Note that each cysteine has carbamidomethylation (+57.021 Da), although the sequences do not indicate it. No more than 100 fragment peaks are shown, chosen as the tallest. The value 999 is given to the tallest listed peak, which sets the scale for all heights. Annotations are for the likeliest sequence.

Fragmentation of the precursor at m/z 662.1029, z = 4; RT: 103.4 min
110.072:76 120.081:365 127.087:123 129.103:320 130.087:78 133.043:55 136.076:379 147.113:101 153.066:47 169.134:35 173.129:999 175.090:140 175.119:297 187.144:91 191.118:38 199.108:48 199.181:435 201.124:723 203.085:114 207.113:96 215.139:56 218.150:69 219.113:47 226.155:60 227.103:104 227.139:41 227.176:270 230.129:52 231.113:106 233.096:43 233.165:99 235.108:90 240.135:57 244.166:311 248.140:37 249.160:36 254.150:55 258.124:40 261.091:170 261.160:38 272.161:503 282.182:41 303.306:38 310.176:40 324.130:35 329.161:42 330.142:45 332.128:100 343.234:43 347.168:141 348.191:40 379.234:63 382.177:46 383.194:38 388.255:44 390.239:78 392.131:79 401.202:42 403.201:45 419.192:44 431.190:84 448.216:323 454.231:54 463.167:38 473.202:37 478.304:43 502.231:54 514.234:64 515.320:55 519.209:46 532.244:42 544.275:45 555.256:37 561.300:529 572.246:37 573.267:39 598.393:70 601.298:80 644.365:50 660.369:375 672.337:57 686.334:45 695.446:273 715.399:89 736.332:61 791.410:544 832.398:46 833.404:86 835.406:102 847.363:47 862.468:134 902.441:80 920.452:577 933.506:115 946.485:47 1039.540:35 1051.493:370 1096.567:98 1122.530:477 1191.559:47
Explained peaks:
y1 +K	147.113
y2 +A	218.150
y4 +AV	388.255
y6 +PI	598.393
y7 +P	695.446
y10 +DND	1039.540
b3 +QFA	347.168
b5 +PE	573.267
b6 +Y	736.332
y1-H2O	129.103
y1-NH3	130.087
y2-NH3	201.124
b2-H2O	258.124
b3-H2O	329.161
b3-NH3	330.142
b5-H2O	555.256
b7-H2O	847.363
a2	248.140
imm. F	120.081
imm. Y	136.076
Best match: QFAPEYEKIASTLKDNDPPIAVAK
ID confidence: high, 90%
Bonds covered: 9 of 23
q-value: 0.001
Source protein: Protein disulfide-isomerase A4 (Pdia4, P08003)
Looks chimeric with: LLYAFAEATVPK (2+), giving b2 227.176, y2 244.166, y3 343.234, b3 390.239, y5 515.320, y6 644.365, y7 715.399, y8 862.468, y9 933.506, y10 1096.567

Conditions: Sample from Mus musculus. Protease for the digest: trypsin. Note that the data were acquired on Q Exactive HF with HCD fragmentation.